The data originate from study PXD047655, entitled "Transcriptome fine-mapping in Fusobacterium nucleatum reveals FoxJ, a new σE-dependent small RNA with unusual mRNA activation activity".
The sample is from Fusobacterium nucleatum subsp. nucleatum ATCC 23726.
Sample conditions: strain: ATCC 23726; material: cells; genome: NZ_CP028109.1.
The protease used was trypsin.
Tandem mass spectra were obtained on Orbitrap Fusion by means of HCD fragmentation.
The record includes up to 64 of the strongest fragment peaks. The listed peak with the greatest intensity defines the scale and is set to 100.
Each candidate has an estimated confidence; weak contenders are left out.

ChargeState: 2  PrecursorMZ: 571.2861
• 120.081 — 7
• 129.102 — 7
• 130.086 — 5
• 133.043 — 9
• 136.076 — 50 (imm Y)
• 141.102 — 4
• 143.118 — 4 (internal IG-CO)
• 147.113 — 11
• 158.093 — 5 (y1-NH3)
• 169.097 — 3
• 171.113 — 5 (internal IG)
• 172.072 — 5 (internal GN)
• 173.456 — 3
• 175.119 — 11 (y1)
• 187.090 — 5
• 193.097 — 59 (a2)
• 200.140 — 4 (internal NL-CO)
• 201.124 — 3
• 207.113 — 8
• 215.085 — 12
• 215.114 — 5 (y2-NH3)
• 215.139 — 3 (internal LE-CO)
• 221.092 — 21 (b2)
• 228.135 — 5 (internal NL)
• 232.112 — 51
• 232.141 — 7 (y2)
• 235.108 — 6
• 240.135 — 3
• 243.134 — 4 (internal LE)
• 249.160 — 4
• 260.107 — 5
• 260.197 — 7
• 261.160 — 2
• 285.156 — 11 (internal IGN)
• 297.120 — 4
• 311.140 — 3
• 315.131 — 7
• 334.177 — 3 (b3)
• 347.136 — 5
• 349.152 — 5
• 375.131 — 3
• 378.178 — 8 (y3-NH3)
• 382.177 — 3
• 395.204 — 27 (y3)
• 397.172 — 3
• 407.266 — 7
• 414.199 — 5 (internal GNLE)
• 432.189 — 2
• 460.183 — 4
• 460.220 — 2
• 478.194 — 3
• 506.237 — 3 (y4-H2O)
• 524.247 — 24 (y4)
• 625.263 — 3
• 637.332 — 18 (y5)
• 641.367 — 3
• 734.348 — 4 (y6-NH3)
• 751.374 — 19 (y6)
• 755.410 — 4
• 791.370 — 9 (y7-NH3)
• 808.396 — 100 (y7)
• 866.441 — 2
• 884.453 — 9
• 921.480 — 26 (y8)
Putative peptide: GYIGNLEYGR (0.99)
Chemical formula: C51H76N14O16
Mass error: +1.1 ppm
Intensity explained: 66%
Taxon: Fusobacterium nucleatum
Likely also present: C[Carbamidomethyl]VENAYFIK (2+), giving 147.11 -> y1 | 260.11 -> b2 | 260.20 -> y2 | 407.27 -> y3 | 641.37 -> y5 | 755.41 -> y6 | 884.45 -> y7